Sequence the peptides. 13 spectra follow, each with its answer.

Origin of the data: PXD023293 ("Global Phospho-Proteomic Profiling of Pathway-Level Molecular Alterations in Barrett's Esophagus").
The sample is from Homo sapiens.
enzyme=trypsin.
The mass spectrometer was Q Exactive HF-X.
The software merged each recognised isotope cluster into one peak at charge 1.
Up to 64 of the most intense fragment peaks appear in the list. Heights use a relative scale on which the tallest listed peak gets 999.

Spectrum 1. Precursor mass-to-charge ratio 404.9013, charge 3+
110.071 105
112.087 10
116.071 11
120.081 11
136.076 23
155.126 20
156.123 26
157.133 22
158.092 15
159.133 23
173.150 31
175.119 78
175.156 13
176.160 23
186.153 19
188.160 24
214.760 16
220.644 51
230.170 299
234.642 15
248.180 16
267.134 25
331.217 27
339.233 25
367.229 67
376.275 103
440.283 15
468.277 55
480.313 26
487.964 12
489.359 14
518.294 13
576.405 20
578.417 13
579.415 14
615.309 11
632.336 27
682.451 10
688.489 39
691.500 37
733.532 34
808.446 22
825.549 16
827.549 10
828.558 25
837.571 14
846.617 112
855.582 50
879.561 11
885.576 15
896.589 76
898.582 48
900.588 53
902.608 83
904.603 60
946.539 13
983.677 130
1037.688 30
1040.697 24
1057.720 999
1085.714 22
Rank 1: [+229.1629]-THLNTLER (confidence 0.90)
Matched peaks: 110.071 = imm(H); 112.087 = imm(R-NH3); 158.092 = y1-NH3; 175.119 = y1; 230.170 = tag ion; 234.642 = b2 2+; 331.217 = b1; 440.283 = a2; 468.277 = b2; 518.294 = y4; 615.309 = y5-NH3; 632.336 = y5

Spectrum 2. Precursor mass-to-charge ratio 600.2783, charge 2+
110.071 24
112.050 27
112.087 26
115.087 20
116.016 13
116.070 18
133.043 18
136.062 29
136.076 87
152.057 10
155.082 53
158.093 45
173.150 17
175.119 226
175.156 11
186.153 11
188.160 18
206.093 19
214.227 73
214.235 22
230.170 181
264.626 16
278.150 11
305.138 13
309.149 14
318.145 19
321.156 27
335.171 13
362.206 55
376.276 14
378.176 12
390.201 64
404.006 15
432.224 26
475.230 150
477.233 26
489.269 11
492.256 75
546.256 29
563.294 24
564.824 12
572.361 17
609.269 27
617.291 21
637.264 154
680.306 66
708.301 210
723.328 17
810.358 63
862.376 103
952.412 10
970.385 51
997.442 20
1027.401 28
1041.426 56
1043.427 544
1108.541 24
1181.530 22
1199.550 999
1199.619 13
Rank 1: [+229.1629]-C[+57.0215]SC[+57.0215]APGYR (confidence 0.99)
Matched peaks: 112.087 = imm(R-NH3); 133.043 = imm(C(cam)); 136.076 = imm(Y); 158.093 = y1-NH3; 175.119 = y1; 230.170 = tag ion; 318.145 = int. PGY; 321.156 = y2-NH3; 362.206 = a1; 378.176 = y3-NH3; 390.201 = b1; 475.230 = y4-NH3; 477.233 = b2; 492.256 = y4; 563.294 = y5; 609.269 = a3; 637.264 = b3; 680.306 = a4; 708.301 = b4; 723.328 = y6; 810.358 = y7; 862.376 = b6; 1199.550 = precursor

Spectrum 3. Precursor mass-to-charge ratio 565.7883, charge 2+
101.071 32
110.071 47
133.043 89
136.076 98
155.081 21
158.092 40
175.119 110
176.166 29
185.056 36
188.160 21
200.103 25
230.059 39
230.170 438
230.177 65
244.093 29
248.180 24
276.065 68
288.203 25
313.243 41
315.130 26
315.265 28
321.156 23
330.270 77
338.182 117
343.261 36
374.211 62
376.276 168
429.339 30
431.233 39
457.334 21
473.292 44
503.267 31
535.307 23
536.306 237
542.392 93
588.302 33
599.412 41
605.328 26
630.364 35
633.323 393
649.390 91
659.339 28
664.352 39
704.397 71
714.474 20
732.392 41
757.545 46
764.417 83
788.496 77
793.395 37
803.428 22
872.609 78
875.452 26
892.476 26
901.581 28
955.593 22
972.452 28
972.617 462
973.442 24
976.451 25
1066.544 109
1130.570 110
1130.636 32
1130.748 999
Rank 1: [+229.1629]-FASEEYR (confidence 0.90)
Matched peaks: 136.076 = imm(Y); 158.092 = y1-NH3; 175.119 = y1; 230.170 = tag ion; 321.156 = y2-NH3; 338.182 = y2; 535.307 = b3; 664.352 = b4; 793.395 = b5; 1130.570 = precursor

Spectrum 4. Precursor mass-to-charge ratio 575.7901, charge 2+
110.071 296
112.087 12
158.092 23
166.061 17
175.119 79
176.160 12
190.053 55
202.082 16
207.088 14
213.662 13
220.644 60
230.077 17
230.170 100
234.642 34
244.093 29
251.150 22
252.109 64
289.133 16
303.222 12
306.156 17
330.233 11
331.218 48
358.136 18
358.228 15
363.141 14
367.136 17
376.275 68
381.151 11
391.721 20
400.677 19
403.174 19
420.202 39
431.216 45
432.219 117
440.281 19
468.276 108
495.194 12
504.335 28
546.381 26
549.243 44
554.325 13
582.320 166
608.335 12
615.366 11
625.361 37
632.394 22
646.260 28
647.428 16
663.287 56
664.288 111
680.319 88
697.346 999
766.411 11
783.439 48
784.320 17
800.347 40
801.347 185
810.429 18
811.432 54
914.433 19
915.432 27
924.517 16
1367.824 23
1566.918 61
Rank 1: [+42.0106]-M[+15.9949]NSQQQK[+229.1629] (confidence 0.90)
Matched peaks: 190.053 = b1; 230.170 = tag ion; 376.275 = y1; 504.335 = y2; 615.366 = y3-NH3; 632.394 = y3

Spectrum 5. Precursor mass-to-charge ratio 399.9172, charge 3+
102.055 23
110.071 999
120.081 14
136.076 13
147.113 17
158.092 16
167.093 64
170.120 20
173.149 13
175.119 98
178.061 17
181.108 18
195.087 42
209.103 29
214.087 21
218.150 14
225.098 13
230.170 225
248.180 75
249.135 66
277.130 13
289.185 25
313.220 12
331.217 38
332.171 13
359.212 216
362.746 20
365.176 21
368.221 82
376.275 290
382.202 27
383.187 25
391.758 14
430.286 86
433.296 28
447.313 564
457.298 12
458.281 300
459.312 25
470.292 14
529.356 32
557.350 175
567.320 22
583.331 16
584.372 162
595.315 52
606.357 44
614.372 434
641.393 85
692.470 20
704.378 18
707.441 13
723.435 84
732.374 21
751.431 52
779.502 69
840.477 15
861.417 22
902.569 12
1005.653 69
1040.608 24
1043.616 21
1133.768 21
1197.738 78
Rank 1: [+229.1629]-EVVGHAK[+229.1629] (confidence 0.98)
Matched peaks: 102.055 = imm(E); 110.071 = imm(H); 167.093 = int. GH-CO; 181.108 = int. HA-CO; 195.087 = int. GH; 209.103 = int. HA; 230.170 = tag ion; 331.217 = a1; 359.212 = b1; 376.275 = y1; 430.286 = a2; 447.313 = y2; 458.281 = b2; 529.356 = a3; 557.350 = b3; 584.372 = y3; 614.372 = b4; 641.393 = y4; 723.435 = y5-NH3; 751.431 = b5; 1197.738 = precursor

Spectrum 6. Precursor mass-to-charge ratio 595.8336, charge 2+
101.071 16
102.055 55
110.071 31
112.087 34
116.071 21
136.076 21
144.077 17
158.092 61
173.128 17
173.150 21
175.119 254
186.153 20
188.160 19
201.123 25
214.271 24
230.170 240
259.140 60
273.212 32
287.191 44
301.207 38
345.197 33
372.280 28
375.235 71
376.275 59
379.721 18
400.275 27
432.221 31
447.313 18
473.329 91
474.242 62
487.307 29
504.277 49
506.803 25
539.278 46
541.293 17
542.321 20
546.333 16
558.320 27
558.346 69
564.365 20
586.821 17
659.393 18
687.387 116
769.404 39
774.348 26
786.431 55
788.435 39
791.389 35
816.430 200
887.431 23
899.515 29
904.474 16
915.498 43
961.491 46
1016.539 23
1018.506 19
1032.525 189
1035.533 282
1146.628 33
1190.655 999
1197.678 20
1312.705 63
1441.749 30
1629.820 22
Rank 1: [+229.1629]-GLSAEEVTR (confidence 0.99)
Matched peaks: 102.055 = imm(E); 112.087 = imm(R-NH3); 158.092 = y1-NH3; 175.119 = y1; 230.170 = tag ion; 259.140 = y2-NH3; 287.191 = b1; 372.280 = a2; 375.235 = y3; 400.275 = b2; 487.307 = b3; 504.277 = y4; 558.346 = b4; 586.821 = precursor-H2O 2+; 659.393 = a5; 687.387 = b5; 788.435 = a6; 791.389 = y7; 816.430 = b6; 904.474 = y8; 915.498 = b7; 1016.539 = b8; 1190.655 = precursor

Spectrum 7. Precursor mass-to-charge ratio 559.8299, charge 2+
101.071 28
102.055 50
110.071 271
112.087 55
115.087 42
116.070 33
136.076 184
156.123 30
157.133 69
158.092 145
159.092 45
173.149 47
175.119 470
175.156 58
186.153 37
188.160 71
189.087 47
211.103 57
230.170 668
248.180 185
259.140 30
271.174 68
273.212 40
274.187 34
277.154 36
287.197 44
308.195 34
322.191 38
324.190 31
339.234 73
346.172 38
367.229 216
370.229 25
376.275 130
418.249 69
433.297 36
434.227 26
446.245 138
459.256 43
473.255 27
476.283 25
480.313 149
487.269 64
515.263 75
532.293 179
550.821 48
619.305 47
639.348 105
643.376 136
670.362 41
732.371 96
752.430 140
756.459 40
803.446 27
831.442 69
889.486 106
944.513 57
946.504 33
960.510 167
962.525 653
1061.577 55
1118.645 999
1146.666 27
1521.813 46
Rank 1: [+229.1629]-HIYLSTR (confidence 0.95)
Matched peaks: 110.071 = imm(H); 112.087 = imm(R-NH3); 136.076 = imm(Y); 158.092 = y1-NH3; 175.119 = y1; 230.170 = tag ion; 259.140 = y2-NH3; 339.234 = a1; 346.172 = y3-NH3; 367.229 = b1; 459.256 = y4-NH3; 476.283 = y4; 480.313 = b2; 550.821 = precursor-H2O 2+; 639.348 = y5; 643.376 = b3; 752.430 = y6; 756.459 = b4; 1118.645 = precursor

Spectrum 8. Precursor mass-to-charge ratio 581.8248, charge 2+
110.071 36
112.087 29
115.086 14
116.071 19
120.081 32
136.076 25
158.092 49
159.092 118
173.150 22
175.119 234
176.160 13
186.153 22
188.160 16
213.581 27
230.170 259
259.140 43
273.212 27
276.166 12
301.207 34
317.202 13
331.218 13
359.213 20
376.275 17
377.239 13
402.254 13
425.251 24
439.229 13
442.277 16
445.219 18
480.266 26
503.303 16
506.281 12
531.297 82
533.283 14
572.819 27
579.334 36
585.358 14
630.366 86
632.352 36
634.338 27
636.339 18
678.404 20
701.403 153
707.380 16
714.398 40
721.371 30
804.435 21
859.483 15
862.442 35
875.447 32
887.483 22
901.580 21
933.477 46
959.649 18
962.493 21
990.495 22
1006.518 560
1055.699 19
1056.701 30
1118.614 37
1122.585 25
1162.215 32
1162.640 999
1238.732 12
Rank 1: [+229.1629]-EFQSPGLR (confidence 0.90)
Matched peaks: 112.087 = imm(R-NH3); 120.081 = imm(F); 158.092 = y1-NH3; 175.119 = y1; 230.170 = tag ion; 331.218 = a1; 359.213 = b1; 425.251 = y4-NH3; 442.277 = y4; 506.281 = b2; 572.819 = precursor-H2O 2+; 634.338 = b3; 721.371 = b4; 804.435 = y7; 875.447 = b6; 1162.640 = precursor

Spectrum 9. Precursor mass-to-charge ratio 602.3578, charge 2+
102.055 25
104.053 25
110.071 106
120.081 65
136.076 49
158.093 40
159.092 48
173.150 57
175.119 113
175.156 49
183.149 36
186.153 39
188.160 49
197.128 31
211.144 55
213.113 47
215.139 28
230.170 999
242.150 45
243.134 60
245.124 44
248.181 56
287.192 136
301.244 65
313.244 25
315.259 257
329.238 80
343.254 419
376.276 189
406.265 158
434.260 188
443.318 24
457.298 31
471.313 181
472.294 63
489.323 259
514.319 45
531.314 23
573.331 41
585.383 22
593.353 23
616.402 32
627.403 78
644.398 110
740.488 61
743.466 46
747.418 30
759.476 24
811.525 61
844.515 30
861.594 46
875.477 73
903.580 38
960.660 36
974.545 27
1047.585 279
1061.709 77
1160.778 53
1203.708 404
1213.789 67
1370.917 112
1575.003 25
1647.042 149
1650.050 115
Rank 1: [+229.1629]-VQGILAMSR (confidence 0.90)
Matched peaks: 104.053 = imm(M); 158.093 = y1-NH3; 175.119 = y1; 230.170 = tag ion; 245.124 = y2-NH3; 301.244 = a1; 329.238 = b1; 457.298 = b2; 514.319 = b3; 593.353 = precursor-H2O 2+; 627.403 = b4; 740.488 = b5; 747.418 = y7; 811.525 = b6; 875.477 = y8; 1203.708 = precursor

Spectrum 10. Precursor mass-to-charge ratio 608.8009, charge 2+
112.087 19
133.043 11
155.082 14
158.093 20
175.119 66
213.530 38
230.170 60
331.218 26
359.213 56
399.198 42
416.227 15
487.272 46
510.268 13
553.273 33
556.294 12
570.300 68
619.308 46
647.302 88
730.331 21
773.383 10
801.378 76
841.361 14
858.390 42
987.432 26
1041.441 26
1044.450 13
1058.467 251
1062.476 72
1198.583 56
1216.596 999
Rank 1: [+229.1629]-EQC[+57.0215]PGPGSR (confidence 0.99)
Matched peaks: 112.087 = imm(R-NH3); 133.043 = imm(C(cam)); 158.093 = y1-NH3; 175.119 = y1; 230.170 = tag ion; 331.218 = a1; 359.213 = b1; 399.198 = y4-NH3; 416.227 = y4; 487.272 = b2; 553.273 = y6-NH3; 570.300 = y6; 619.308 = a3; 647.302 = b3; 730.331 = y7; 773.383 = a5; 801.378 = b5; 841.361 = y8-NH3; 858.390 = y8; 1216.596 = precursor

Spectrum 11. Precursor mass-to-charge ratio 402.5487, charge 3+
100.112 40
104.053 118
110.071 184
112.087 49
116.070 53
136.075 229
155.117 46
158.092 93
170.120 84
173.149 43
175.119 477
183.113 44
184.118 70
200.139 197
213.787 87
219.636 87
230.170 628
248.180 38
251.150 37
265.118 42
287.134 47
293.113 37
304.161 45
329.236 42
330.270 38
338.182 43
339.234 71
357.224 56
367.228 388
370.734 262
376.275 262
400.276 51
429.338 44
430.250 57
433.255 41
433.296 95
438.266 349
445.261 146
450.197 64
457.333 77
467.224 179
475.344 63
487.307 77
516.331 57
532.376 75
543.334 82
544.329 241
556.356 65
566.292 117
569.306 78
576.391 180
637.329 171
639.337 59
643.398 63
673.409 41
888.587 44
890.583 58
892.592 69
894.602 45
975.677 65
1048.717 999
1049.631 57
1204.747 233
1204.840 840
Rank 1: [+229.1629]-HAMAVYER (confidence 0.99)
Matched peaks: 104.053 = imm(M); 110.071 = imm(H); 112.087 = imm(R-NH3); 136.075 = imm(Y); 158.092 = y1-NH3; 175.119 = y1; 184.118 = b1 2+; 219.636 = b2 2+; 230.170 = tag ion; 287.134 = y2-NH3; 304.161 = y2; 339.234 = a1; 367.228 = b1; 438.266 = b2; 450.197 = y3-NH3; 467.224 = y3; 566.292 = y4; 569.306 = b3; 637.329 = y5

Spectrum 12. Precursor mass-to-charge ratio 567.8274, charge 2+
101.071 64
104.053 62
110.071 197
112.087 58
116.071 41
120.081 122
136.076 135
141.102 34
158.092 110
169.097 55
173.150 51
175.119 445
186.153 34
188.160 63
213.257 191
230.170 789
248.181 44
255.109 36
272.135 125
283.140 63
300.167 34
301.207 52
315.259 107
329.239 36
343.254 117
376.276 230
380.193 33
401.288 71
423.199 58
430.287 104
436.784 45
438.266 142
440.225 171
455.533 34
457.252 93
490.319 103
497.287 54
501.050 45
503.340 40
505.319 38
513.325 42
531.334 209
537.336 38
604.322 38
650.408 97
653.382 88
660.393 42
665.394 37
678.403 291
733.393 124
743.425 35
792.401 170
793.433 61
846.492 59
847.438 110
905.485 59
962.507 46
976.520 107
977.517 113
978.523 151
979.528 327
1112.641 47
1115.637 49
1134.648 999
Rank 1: [+229.1629]-LSTFPANR (confidence 0.99)
Matched peaks: 112.087 = imm(R-NH3); 120.081 = imm(F); 158.092 = y1-NH3; 175.119 = y1; 230.170 = tag ion; 272.135 = y2-NH3; 283.140 = int. PAN; 315.259 = a1; 343.254 = b1; 430.287 = b2; 440.225 = y4-NH3; 457.252 = y4; 503.340 = a3; 513.325 = b3-H2O; 531.334 = b3; 604.322 = y5; 650.408 = a4; 660.393 = b4-H2O; 678.403 = b4; 792.401 = y7; 846.492 = b6; 1134.648 = precursor

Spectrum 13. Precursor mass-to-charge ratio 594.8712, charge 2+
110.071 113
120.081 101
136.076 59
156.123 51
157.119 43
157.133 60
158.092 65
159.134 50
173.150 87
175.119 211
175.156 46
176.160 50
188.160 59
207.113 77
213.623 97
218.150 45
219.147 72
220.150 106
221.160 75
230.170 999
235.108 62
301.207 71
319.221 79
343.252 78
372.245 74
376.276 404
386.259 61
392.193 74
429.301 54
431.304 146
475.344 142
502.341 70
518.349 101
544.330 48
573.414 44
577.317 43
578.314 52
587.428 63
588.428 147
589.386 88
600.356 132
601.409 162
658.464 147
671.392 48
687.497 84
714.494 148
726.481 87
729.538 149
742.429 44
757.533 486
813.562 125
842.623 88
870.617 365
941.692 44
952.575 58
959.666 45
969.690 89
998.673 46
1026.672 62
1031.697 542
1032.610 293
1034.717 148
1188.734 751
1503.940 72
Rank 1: [+229.1629]-AALDAAAK[+229.1629] (confidence 0.90)
Matched peaks: 230.170 = tag ion; 301.207 = b1; 372.245 = b2; 376.276 = y1; 429.301 = y2-H2O; 518.349 = y3; 589.386 = y4; 600.356 = b4; 671.392 = b5; 742.429 = b6; 1188.734 = precursor